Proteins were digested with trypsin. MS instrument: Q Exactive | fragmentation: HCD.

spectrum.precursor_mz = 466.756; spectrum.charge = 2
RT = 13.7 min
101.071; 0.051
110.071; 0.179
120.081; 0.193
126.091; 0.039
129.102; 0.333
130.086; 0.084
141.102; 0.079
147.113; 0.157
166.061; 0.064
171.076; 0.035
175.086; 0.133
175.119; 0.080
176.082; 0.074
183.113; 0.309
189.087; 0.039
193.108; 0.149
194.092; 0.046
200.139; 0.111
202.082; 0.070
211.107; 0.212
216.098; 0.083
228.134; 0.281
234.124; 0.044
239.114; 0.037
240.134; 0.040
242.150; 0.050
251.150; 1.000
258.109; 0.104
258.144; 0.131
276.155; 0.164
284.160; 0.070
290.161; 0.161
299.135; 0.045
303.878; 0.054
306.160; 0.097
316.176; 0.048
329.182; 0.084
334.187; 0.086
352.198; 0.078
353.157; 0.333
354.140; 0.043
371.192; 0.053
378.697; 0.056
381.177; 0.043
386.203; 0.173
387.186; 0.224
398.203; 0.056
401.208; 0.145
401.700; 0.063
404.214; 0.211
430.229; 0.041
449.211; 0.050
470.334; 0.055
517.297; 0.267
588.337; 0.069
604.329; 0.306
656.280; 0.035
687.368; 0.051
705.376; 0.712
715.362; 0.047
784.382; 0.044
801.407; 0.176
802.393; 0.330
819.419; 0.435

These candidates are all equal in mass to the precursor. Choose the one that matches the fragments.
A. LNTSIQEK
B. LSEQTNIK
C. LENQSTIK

(A)

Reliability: 99%
Ion assignments: 705.376 [y6]; 819.419 [y7]; 129.102 [y1-18]; 802.393 [y7-17]; 604.329 [y5]; 228.134 [b2]; 517.297 [y4]; 387.186 [y3-17]; 211.107 [b2-17]; 404.214 [y3]; 801.407 [y7-18]; 386.203 [y3-18]; 276.155 [y2]; 147.113 [y1]; 401.208 [y7-18(2+)]; 258.144 [y2-18]; 200.139 [a2]; 258.109 [internal-QE]; 329.182 [b3]; 130.086 [y1-17]; 216.098 [internal-NT]; 401.700 [y7-17(2+)]; 398.203 [b4-18]; 371.192 [internal-IQE]; 687.368 [y6-18]; 101.071 [Q immonium]; 242.150 [internal-IQ]; 430.229 [internal-TSIQ]; 189.087 [internal-TS]; 171.076 [internal-TS-18]